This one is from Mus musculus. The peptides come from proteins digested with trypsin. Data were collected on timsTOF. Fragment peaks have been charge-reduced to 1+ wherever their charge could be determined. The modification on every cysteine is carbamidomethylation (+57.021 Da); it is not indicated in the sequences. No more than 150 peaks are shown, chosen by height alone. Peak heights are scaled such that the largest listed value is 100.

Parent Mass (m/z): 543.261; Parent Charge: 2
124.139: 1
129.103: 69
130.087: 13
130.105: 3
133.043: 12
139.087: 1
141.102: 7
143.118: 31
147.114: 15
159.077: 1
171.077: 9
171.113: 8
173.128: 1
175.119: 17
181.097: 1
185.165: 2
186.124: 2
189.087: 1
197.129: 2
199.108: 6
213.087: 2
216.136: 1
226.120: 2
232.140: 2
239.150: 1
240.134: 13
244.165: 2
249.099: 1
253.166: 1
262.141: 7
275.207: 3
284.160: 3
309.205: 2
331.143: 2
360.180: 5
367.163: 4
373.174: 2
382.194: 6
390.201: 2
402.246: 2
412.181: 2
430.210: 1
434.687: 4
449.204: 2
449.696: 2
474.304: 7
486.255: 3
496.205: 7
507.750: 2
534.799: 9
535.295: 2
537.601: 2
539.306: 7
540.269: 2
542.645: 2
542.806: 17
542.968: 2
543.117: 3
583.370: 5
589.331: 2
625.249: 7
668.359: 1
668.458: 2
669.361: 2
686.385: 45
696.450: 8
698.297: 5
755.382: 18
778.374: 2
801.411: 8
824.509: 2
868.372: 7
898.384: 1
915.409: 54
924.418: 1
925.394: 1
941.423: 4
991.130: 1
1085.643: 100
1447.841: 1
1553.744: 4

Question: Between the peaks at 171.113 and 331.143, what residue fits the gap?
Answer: Here the gap is 160.030, a match for cysteine (C) with carbamidomethylation with its residue mass of 160.031.

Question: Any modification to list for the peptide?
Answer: No, nothing to report.

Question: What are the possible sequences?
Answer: AVCSEHQVR
Conf.: firm, 99%

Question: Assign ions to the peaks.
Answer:
y1	175.119
y3	402.246
y4	539.306
y6	755.382
y7	915.409
y8++	507.750
b2	171.113
b3	331.143
y7-NH3	898.384
y7-H2O++	449.204
y7-NH3++	449.696
a2	143.118
immonium C(cam)	133.043

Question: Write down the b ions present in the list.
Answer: b2 and b3.